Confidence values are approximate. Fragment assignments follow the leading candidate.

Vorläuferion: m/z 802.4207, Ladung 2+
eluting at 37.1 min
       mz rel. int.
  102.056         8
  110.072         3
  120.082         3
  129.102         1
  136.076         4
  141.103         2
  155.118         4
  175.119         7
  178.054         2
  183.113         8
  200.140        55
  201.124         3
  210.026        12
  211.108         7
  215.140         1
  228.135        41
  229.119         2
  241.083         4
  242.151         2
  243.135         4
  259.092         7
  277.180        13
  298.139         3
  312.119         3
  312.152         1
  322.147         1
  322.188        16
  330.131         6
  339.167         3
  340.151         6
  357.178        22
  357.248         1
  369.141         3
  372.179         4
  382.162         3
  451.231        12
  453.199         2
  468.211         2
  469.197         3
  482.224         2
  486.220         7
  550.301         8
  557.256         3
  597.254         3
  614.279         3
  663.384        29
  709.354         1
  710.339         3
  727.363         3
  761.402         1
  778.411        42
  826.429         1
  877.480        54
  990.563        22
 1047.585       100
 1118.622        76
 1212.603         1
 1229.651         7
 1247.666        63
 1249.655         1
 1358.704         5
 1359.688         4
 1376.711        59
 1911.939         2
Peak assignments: {"175.119": "y1 +R", "322.188": "y2 +F", "451.231": "y3 +E", "550.301": "y4 +V", "663.384": "y5 +L", "778.411": "y6 +D", "877.480": "y7 +V", "990.563": "y8 +L", "1047.585": "y9 +G", "1118.622": "y10 +A", "1247.666": "y11 +E", "1376.711": "y12 +E", "228.135": "b2 +NL", "357.178": "b3 +E", "486.220": "b4 +E", "557.256": "b5 +A", "614.279": "b6 +G", "727.363": "b7 +L", "826.429": "b8 +V", "1229.651": "y11-H2O", "1358.704": "y12-H2O", "1359.688": "y12-NH3", "211.108": "b2-NH3", "339.167": "b3-H2O", "340.151": "b3-NH3", "468.211": "b4-H2O", "469.197": "b4-NH3", "597.254": "b6-NH3", "709.354": "b7-H2O", "710.339": "b7-NH3", "200.140": "a2", "201.124": "internal-DL-CO", "215.140": "internal-LE-CO", "229.119": "internal-DL", "241.083": "internal-EE-H2O", "242.151": "internal-AGL", "243.135": "internal-LE", "259.092": "internal-EE", "312.119": "internal-EEA-H2O", "330.131": "internal-EEA", "372.179": "internal-LEE", "102.056": "imm E", "120.082": "imm F"}
Proposed peptide: NLEEAGLVDLVEFR
Reliability: 99%
Monoisotopic mass: 1602.8253 Da; Mass error: +0.9 ppm; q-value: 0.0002; Source protein: O-methyltransferase family 3 protein (ACA1_052800, L8H7B6); Species: Acanthamoeba castellanii

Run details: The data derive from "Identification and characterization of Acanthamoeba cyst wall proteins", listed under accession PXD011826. In terms of species, the sample is from Acanthamoeba castellanii str. Neff. Conditions of this sample: strain: Neff; material: purified mature cyst walls. The peptides come from proteins digested with trypsin.